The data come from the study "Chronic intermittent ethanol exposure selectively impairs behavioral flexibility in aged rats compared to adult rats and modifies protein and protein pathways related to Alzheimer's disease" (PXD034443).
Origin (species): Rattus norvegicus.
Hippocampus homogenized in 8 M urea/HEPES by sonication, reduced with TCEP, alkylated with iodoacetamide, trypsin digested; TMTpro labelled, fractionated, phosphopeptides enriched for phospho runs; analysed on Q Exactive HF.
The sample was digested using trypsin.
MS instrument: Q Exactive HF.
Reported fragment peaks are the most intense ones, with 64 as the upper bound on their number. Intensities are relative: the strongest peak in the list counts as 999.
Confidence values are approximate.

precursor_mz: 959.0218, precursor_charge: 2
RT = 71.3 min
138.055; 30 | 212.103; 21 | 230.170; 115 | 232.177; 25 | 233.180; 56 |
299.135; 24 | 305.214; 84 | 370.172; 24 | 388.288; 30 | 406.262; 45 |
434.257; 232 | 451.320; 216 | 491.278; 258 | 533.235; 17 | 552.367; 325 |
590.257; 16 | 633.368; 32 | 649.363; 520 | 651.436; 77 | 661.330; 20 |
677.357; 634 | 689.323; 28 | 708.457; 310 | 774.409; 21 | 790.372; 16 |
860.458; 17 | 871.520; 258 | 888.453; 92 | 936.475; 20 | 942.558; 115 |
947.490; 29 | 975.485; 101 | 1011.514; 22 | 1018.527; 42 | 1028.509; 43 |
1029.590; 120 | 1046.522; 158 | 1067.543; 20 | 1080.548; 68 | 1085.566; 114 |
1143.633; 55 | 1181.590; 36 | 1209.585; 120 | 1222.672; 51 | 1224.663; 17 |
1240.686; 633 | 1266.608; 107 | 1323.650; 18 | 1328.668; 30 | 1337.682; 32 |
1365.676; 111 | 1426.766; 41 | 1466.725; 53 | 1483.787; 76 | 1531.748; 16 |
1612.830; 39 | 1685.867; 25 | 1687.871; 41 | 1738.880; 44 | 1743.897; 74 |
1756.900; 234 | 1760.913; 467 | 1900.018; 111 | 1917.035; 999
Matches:
1) [TMTpro]-EGWPNSAYGVTK[TMTpro] | 99%
Calculated mass: 1916.0289 Da; Matched intensity: 78%; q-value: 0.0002; Observed mass: 1916.029 Da; Order not fixed by the main ion series: none
Peak labels:
138.055; 30 ? | 212.103; 21 int(PN) | 230.170; 115 ? | 232.177; 25 ? | 233.180; 56 ? |
299.135; 24 int(PNS) | 305.214; 84 tag ion | 370.172; 24 int(PNSA) | 388.288; 30 ? | 406.262; 45 a1 |
434.257; 232 b1 | 451.320; 216 y1 | 491.278; 258 b2 | 533.235; 17 int(PNSAY) | 552.367; 325 y2 |
590.257; 16 int(PNSAYG) | 633.368; 32 ? | 649.363; 520 a3 | 651.436; 77 y3 | 661.330; 20 ? |
677.357; 634 b3 | 689.323; 28 ? | 708.457; 310 y4 | 774.409; 21 b4 | 790.372; 16 ? |
860.458; 17 a5 | 871.520; 258 y5 | 888.453; 92 b5 | 936.475; 20 ? | 942.558; 115 y6 |
947.490; 29 a6 | 975.485; 101 b6 | 1011.514; 22 ? | 1018.527; 42 a7 | 1028.509; 43 b7-H2O |
1029.590; 120 y7 | 1046.522; 158 b7 | 1067.543; 20 ? | 1080.548; 68 ? | 1085.566; 114 ? |
1143.633; 55 y8 | 1181.590; 36 a8 | 1209.585; 120 b8 | 1222.672; 51 y9-H2O | 1224.663; 17 ? |
1240.686; 633 y9 | 1266.608; 107 b9 | 1323.650; 18 ? | 1328.668; 30 ? | 1337.682; 32 a10 |
1365.676; 111 b10 | 1426.766; 41 y10 | 1466.725; 53 b11 | 1483.787; 76 y11 | 1531.748; 16 ? |
1612.830; 39 ? | 1685.867; 25 ? | 1687.871; 41 ? | 1738.880; 44 ? | 1743.897; 74 ? |
1756.900; 234 ? | 1760.913; 467 ? | 1900.018; 111 ? | 1917.035; 999 parent